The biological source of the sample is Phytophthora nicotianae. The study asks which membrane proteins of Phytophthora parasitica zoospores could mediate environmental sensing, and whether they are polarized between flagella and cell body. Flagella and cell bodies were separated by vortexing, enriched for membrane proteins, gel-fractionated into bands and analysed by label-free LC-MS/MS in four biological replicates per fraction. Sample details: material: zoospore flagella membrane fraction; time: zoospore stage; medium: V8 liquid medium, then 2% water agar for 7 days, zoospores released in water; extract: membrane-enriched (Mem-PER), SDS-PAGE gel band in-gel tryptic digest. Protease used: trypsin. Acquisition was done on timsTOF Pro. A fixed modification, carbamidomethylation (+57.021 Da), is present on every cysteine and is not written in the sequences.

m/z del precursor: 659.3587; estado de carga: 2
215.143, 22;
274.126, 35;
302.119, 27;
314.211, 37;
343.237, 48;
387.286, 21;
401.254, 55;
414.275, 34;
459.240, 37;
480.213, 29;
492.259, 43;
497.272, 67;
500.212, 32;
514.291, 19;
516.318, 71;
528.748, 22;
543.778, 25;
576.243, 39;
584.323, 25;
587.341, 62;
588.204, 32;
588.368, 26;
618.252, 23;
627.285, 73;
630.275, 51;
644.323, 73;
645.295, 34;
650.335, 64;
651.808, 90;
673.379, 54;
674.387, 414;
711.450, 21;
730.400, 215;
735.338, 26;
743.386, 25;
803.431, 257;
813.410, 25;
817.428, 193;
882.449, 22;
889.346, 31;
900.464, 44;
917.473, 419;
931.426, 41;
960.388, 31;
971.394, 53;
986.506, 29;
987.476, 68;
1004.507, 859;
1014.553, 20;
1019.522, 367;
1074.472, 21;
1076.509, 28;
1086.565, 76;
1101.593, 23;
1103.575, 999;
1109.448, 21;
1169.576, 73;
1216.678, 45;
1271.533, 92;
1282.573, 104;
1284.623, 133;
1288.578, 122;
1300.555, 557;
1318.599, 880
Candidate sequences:
* TIVSNESADIIR, confident, 99%
Modifications: none | Calculated mass: 1316.6936 Da | Error: +7.0 ppm | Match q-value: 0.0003 | Precursor neutral mass: 1316.703 Da | Residues whose order the peaks leave open: T1-I2, S7-A8, D9-R12
Peak labels:
1103.58: y10
1004.51: y9
917.47: y8
674.39: y6
803.43: y7
644.32: b6
516.32: y4
987.48: y9-NH3
497.27: b5-H2O
314.21: b3
459.24: y8²⁺
543.78: y10-NH3²⁺
215.14: b2